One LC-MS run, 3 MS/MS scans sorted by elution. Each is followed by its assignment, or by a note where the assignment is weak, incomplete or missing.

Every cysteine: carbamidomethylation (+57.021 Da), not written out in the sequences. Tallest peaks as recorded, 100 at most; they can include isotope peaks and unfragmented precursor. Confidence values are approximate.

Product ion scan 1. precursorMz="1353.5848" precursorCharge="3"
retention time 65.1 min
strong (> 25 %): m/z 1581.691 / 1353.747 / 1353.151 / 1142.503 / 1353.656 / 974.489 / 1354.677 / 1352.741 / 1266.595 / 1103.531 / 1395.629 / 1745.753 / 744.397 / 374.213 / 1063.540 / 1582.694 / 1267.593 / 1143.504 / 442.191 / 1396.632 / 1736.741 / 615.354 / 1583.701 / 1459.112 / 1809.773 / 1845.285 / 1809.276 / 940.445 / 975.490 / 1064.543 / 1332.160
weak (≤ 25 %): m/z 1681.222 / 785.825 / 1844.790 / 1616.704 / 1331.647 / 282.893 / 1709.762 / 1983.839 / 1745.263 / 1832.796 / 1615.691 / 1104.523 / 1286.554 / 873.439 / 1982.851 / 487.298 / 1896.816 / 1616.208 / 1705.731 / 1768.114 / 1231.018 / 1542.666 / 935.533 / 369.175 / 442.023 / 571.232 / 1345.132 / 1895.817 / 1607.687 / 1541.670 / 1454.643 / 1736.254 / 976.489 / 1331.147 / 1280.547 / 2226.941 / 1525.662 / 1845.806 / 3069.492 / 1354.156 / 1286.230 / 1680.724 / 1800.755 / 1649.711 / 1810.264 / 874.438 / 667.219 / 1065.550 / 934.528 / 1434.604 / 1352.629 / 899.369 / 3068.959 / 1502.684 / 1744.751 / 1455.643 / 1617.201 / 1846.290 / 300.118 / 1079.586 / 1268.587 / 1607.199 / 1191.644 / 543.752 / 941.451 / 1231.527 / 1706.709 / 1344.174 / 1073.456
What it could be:
  SDPAAEQEASRPNTSYQDQ[+0.9840]SGEQGEEYETEEQLQAR [toss-up, 60%]
  SDPAAEQEASRPN[+0.9840]TSYQDQSGEQGEEYETEEQLQAR [long shot, 15%]
  SDPAAEQEASRPNTSYQ[+0.9840]DQSGEQGEEYETEEQLQAR [long shot, 15%]
Observed mass: 4057.733 Da
Labelled peaks (first sequence): 300.118 [b(3)]; 369.175 [internal-PAAE]; 374.213 [y(3)]; 442.191 [b(5)]; 487.298 [y(4)]; 543.752 [y(9)-NH3++]; 571.232 [b(6)]; 615.354 [y(5)]; 744.397 [y(6)]; 873.439 [y(7)]; 874.438 [y(7) 13C]; 899.369 [b(9)]; 974.489 [y(8)]; 975.490 [y(8) 13C]; 976.489 [y(8) 13C2]; 1073.456 [b(20)-H2O++]; 1103.531 [y(9)]; 1142.503 [b(11)]; 1143.504 [b(11) 13C]; 1266.595 [y(10)]; 1267.593 [y(10) 13C]; 1268.587 [y(10) 13C2]; 1395.629 [y(11)]; 1396.632 [y(11) 13C]; 1454.643 [b(14)]; 1455.643 [b(14) 13C]; 1459.112 [y(25)++]; 1541.670 [b(15)]; 1542.666 [b(15) 13C]; 1581.691 [y(13)]; 1582.694 [y(13) 13C]; 1583.701 [y(13) 13C2]; 1607.199 [y(28)-H2O++]; 1680.724 [y(29)++]; 1681.222 [y(29)++ 13C]; 1709.762 [y(14)]; 1744.751 [y(30)++]; 1745.263 [y(30)++ 13C]; 1745.753 [y(30)++ 13C2]; 1800.755 [y(31)-NH3++]; 1809.276 [y(31)++]; 1809.773 [y(31)++ 13C]; 1810.264 [y(31)++ 13C2]; 1832.796 [b(17)]; 1844.790 [y(32)++]; 1845.285 [y(32)++ 13C]; 1895.817 [y(16)]; 1896.816 [y(16) 13C]; 1982.851 [y(17)]; 1983.839 [y(17) 13C]; 2226.941 [y(19)]

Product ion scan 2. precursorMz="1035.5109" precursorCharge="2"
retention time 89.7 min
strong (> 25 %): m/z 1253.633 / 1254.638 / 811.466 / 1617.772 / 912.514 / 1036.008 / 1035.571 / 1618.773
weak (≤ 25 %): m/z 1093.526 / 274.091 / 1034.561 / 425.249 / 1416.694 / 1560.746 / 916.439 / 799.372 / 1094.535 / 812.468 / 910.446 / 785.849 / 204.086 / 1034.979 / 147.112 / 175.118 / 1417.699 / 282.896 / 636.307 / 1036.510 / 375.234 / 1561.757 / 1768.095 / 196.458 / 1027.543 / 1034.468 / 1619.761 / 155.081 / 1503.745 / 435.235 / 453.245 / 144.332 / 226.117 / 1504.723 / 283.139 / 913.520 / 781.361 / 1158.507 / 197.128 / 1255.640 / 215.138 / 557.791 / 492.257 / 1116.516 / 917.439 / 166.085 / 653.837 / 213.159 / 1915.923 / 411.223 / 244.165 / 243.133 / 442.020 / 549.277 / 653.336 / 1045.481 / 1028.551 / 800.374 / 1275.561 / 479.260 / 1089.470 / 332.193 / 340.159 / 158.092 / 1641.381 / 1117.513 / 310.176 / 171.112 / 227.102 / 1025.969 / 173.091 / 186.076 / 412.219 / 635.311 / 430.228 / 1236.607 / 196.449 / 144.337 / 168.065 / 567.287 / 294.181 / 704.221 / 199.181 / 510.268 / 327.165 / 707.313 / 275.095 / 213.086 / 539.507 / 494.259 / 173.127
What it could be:
  GPAGGLGGSYPEDTPPIETVR [near certain, 99%]
Mods: none; Calculated monoisotopic mass: 2069.0065 Da; Mass error: +0.3 ppm; Observed mass: 2069.007 Da; Order not shown by the fragments: G1-P2, P11-E12, P15-E18, T19-V20
Labelled peaks: 155.081 [b(2)]; 158.092 [y(1)-NH3]; 171.112 [internal-GL]; 175.118 [y(1)]; 215.138 [internal-IE-CO]; 226.117 [b(3)]; 227.102 [internal-PE]; 243.133 [internal-IE]; 283.139 [b(4)]; 340.159 [b(5)]; 375.234 [y(3)]; 425.249 [a(6)]; 435.235 [b(6)-H2O]; 453.245 [b(6)]; 492.257 [b(7)-H2O]; 510.268 [b(7)]; 549.277 [b(8)-H2O]; 567.287 [b(8)]; 636.307 [b(9)-H2O]; 799.372 [b(10)-H2O]; 800.374 [b(10)-H2O 13C]; 811.466 [y(7)]; 812.468 [y(7) 13C]; 912.514 [y(8)]; 913.520 [y(8) 13C]; 1027.543 [y(9)]; 1028.551 [y(9) 13C]; 1158.507 [b(13)]; 1236.607 [y(11)-NH3]; 1253.633 [y(11)]; 1254.638 [y(11) 13C]; 1255.640 [y(11) 13C2]; 1416.694 [y(12)]; 1417.699 [y(12) 13C]; 1503.745 [y(13)]; 1560.746 [y(14)]; 1561.757 [y(14) 13C]; 1617.772 [y(15)]; 1618.773 [y(15) 13C]; 1915.923 [y(19)]

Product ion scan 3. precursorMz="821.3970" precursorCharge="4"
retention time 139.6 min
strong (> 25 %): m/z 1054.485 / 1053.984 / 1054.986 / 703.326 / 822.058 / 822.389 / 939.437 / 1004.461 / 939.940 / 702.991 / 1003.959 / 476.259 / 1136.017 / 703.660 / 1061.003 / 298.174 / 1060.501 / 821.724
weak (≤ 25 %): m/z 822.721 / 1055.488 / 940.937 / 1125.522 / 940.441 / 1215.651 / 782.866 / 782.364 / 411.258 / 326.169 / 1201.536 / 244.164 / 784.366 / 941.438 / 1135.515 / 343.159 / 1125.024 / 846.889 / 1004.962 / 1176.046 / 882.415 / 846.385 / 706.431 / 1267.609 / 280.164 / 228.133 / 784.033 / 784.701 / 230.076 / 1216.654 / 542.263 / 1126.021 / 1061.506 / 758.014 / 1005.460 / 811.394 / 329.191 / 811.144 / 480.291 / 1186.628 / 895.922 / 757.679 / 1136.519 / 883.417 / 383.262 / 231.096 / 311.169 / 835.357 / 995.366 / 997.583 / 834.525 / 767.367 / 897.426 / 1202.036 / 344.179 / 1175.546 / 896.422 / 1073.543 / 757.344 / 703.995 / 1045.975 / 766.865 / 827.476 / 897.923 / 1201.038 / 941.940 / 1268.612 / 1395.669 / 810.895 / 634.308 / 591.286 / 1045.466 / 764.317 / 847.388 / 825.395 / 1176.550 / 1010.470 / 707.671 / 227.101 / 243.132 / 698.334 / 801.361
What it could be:
  LPSLLSN[+0.9840]RMYPESGGFHQGSIQGPHDFPGR [likely, 75%]
  LPSLLSNRMYPESGGFHQGSIQGPHDFPGR as its M+1 isotope [long shot, 15%]
Observed mass: 3281.559 Da
Labelled peaks (first sequence): 280.164 [b(3)-H2O]; 298.174 [b(3)]; 329.191 [y(3)]; 383.262 [a(4)]; 411.258 [b(4)]; 476.259 [y(4)]; 591.286 [y(5)]; 634.308 [y(12)++]; 698.334 [y(13)++]; 702.991 [y(20)+++]; 703.326 [y(20)+++ 13C]; 703.660 [y(20)+++ 13C2]; 703.995 [y(20)+++ 13C3]; 757.344 [y(21)+++]; 757.679 [y(21)+++ 13C]; 758.014 [y(21)+++ 13C2]; 766.865 [y(14)++]; 767.367 [y(14)++ 13C]; 825.395 [y(7)]; 882.415 [y(8)]; 883.417 [y(8) 13C]; 897.426 [y(17)++]; 897.923 [y(17)++ 13C]; 1010.470 [y(9)]; 1053.984 [y(20)++]; 1054.485 [y(20)++ 13C]; 1054.986 [y(20)++ 13C2]; 1055.488 [y(20)++ 13C3]; 1135.515 [y(21)++]; 1136.017 [y(21)++ 13C]; 1136.519 [y(21)++ 13C2]; 1201.038 [y(22)++]; 1201.536 [y(22)++ 13C]; 1202.036 [y(22)++ 13C2]; 1267.609 [y(12)]; 1268.612 [y(12) 13C]; 1395.669 [y(13)]

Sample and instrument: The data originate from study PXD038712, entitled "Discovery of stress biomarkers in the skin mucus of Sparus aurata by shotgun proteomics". The sample material stems from Sparus aurata. Sample details: material: skin mucus; treatment: hypoxia. The proteins were cleaved with trypsin. The spectra were recorded on Q Exactive.